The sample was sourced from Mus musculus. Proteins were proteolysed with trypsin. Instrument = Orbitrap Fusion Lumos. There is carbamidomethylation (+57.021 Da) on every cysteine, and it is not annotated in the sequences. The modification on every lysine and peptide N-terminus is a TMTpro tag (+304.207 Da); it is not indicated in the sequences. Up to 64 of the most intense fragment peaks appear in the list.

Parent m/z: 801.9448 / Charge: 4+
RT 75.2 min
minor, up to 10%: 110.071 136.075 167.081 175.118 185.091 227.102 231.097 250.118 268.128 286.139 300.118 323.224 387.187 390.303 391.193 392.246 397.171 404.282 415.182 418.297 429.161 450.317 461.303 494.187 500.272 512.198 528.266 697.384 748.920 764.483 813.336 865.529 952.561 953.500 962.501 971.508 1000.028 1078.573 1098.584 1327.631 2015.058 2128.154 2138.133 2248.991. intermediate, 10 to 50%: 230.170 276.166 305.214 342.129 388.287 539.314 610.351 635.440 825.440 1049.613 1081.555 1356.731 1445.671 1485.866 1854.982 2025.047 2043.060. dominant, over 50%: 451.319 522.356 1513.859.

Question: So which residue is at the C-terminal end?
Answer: That is lysine (K).

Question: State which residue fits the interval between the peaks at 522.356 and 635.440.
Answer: Between the peaks lies a gap of 113.084, matching leucine or isoleucine (L/I), for which the residue mass is 113.084.

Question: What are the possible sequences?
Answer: SFASQQQKPEDSTIPSTELAK
Match probability: 99%

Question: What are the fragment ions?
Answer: 451.319 (y1); 522.356 (y2); 635.440 (y3); 764.483 (y4); 865.529 (y5); 952.561 (y6); 1049.613 (y7); 392.246 (b1); 539.314 (b2); 610.351 (b3); 697.384 (b4); 825.440 (b5); 953.500 (b6); 1081.555 (b7); 1513.859 (b8); 1854.982 (b11); 971.508 (b12^2); 2043.060 (b13); 1078.573 (b14^2); 748.920 (b8-NH3^2); 962.501 (b12-H2O^2); 2025.047 (b13-H2O); 2138.133 (b14-H2O); 1485.866 (a8); 2015.058 (a13); 167.081 (int. PS-H2O); 185.091 (int. PS); 227.102 (int. PE); 231.097 (int. TE); 268.128 (int. PST-H2O); 286.139 (int. PST); 342.129 (int. PED); 415.182 (int. PSTE); 429.161 (int. PEDS); 528.266 (int. PSTEL); 305.214 (whole tag)

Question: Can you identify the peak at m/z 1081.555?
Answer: At m/z 1081.555: b7, corresponding to the first 7 residues (SFASQQQ), charge 1+.

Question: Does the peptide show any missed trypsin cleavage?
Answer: None were missed.

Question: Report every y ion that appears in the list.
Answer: y1, y2, y3, y4, y5, y6 and y7.